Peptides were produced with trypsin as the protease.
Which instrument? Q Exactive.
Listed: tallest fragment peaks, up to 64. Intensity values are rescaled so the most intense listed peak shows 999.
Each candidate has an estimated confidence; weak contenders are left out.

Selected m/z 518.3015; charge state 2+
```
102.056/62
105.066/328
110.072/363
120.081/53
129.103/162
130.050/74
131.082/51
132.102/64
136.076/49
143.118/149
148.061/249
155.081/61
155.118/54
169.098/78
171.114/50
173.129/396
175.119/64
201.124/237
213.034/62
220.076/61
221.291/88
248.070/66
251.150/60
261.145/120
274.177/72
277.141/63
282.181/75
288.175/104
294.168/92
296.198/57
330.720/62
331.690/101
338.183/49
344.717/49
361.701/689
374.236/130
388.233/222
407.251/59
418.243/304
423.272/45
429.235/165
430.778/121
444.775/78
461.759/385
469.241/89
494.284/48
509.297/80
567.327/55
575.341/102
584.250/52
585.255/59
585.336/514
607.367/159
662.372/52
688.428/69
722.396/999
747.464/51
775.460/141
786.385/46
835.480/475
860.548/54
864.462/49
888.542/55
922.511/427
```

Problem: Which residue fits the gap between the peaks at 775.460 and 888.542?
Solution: The gap equals 113.082 and corresponds to leucine or isoleucine (L/I), which has a residue mass of 113.084.

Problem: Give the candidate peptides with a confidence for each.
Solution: {"LSLHRPALE": "99%"}

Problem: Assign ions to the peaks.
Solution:
722.396  y6
361.701  y6 2+
585.336  y5
835.480  y7
922.511  y8
173.129  a2
461.759  y8 2+
110.072  Imm-H
418.243  y7 2+
148.061  y1
201.124  b2
388.233  b7 2+
429.235  y4
607.367  b5
775.460  b7
261.145  y2
294.168  internal HR
509.297  p-H2O 2+
169.098  internal PA
444.775  b8 2+
282.181  internal PAL
130.050  y1-H2O
102.056  Imm-E
251.150  internal LH
407.251  internal LHR
296.198  b3-H2O
888.542  b8
567.327  y5-H2O
860.548  a8
747.464  a7
338.183  internal SLH
494.284  internal SLHR

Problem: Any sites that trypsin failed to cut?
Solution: Missed cleavages: none.

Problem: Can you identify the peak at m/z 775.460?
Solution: At m/z 775.460 the ion is b7, which denotes the first 7 residues (LSLHRPA), charge 1+.